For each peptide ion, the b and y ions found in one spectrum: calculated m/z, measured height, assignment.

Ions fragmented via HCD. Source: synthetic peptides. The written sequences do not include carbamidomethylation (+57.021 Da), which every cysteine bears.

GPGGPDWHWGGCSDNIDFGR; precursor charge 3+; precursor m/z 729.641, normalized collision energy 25
<pre>
155.081  17 <b2>;
212.103  9 <b3>;
269.124  21 <b4>;
379.209  22 <y3>;
481.204  3 <b6>;
494.236  20 <y4>;
495.714  4 <b9^2>;
524.225  3 <b10^2>;
607.320  3 <y5>;
692.291  15 <y12^2>;
721.363  12 <y6>;
733.781  13 <b14^2>;
760.820  14 <y13^2>;
790.802  4 <b15^2>;
804.342  12 <b8>;
836.390  10 <y7>;
847.344  3 <b16^2>;
853.860  31 <y14^2>;
904.858  10 <b17^2>;
923.422  16 <y8>;
959.900  69 <y16^2>;
988.411  29 <y17^2>;
1016.921  100 <y18^2>;
1197.495  19 <y11>;
1383.575  11 <y12>
</pre>

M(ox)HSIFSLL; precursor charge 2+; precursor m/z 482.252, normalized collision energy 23
<pre>
132.102  100 <y1>;
243.112  1 <b4^2>;
245.186  30 <y2>;
285.102  6 <b2>;
332.218  5 <y3>;
360.163  14 <b6^2>;
372.134  5 <b3>;
416.705  13 <b7^2>;
479.286  2 <y4>;
485.218  15 <b4>;
632.286  33 <b5>;
719.318  99 <b6>;
832.402  85 <b7>
</pre>

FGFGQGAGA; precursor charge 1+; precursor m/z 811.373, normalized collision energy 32
<pre>
147.076  45 <y2>;
205.097  100 <b2>;
218.114  18 <y3>;
275.135  35 <y4>;
352.166  66 <b3>;
403.194  36 <y5>;
409.187  60 <b4>;
460.215  39 <y6>;
537.246  65 <b5>;
607.283  28 <y7>;
665.304  20 <b7>
</pre>

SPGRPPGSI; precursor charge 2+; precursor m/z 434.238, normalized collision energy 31
<pre>
132.102  15 <y1>;
185.092  9 <b2>;
219.134  11 <y2>;
242.114  2 <b3>;
248.137  2 <b5^2>;
325.174  10 <b7^2>;
368.690  4 <b8^2>;
373.208  5 <y4>;
390.722  81 <y8^2>;
398.215  13 <b4>;
470.261  25 <y5>;
495.267  2 <b5>;
626.362  6 <y6>;
649.342  24 <b7>;
683.383  100 <y7>;
736.374  13 <b8>;
780.436  17 <y8>
</pre>

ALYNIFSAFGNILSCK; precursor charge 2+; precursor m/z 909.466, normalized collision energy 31
<pre>
147.113  14 <y1>;
185.128  20 <b2>;
307.143  16 <y2>;
348.192  16 <b3>;
394.175  49 <y3>;
462.235  38 <b4>;
507.260  33 <y4>;
575.319  17 <b5>;
620.344  6 <y5>;
734.387  10 <y6>;
791.408  39 <y7>;
938.476  38 <y8>;
1009.514  36 <y9>;
1096.546  60 <y10>;
1243.614  100 <y11>;
1356.698  14 <y12>;
1470.741  11 <y13>
</pre>

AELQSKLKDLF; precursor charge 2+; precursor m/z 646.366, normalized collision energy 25
<pre>
166.086  22 <y1>;
201.087  65 <b2>;
279.170  21 <y2>;
314.171  26 <b3>;
329.182  2 <b6^2>;
394.197  4 <y3>;
442.230  12 <b4>;
489.785  14 <y8^2>;
507.285  39 <b9^2>;
522.292  14 <y4>;
529.262  7 <b5>;
546.327  100 <y9^2>;
563.827  87 <b10^2>;
610.848  17 <y10^2>;
635.376  15 <y5>;
657.357  6 <b6>;
763.471  12 <y6>;
770.441  15 <b7>;
850.503  42 <y7>;
898.536  12 <b8>;
978.562  18 <y8>;
1013.563  18 <b9>;
1091.646  14 <y9>;
1126.647  5 <b10>
</pre>

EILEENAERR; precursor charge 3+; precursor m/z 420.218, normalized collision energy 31
<pre>
166.114  3 <y2^2>;
175.119  9 <y1>;
243.134  9 <b2>;
266.154  2 <y4^2>;
323.175  12 <y5^2>;
331.220  8 <y2>;
387.696  43 <y6^2>;
452.218  84 <y7^2>;
460.263  1 <y3>;
508.760  100 <y8^2>;
565.302  4 <y9^2>
</pre>

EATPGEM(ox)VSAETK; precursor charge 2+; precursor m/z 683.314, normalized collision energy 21
<pre>
201.087  4 <b2>;
248.160  3 <y2>;
302.135  9 <b3>;
377.203  1 <y3>;
448.240  1 <y4>;
532.750  100 <y10^2>;
535.272  4 <y5>;
583.274  23 <y11^2>;
634.341  2 <y6>;
781.376  3 <y7>;
967.440  2 <y9>;
1064.493  20 <y10>
</pre>

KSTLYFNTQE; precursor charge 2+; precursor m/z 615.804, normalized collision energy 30
<pre>
148.060  88 <y1>;
216.134  15 <b2>;
276.119  52 <y2>;
317.182  11 <b3>;
370.703  3 <b6^2>;
377.167  31 <y3>;
427.724  9 <b7^2>;
430.266  59 <b4>;
478.248  74 <b8^2>;
491.210  20 <y4>;
593.329  100 <b5>;
638.278  14 <y5>;
740.398  72 <b6>;
801.341  5 <y6>;
854.441  64 <b7>;
955.488  45 <b8>;
1083.547  19 <b9>
</pre>

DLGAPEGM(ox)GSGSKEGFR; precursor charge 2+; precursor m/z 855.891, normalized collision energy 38
<pre>
175.119  20 <y1>;
229.118  78 <b2>;
286.140  100 <b3>;
322.187  2 <y2>;
357.177  7 <b4>;
379.209  40 <y3>;
434.220  3 <y8^2>;
462.730  6 <y9^2>;
508.251  15 <y4>;
564.759  6 <y11^2>;
602.269  6 <b13^2>;
629.280  5 <y12^2>;
636.346  9 <y5>;
677.806  19 <y13^2>;
723.378  8 <y6>;
780.400  27 <y7>;
867.432  16 <y8>;
924.453  53 <y9>;
1071.489  3 <y10>;
1128.510  12 <y11>;
1203.531  3 <b13>;
1257.553  3 <y12>;
1354.606  9 <y13>
</pre>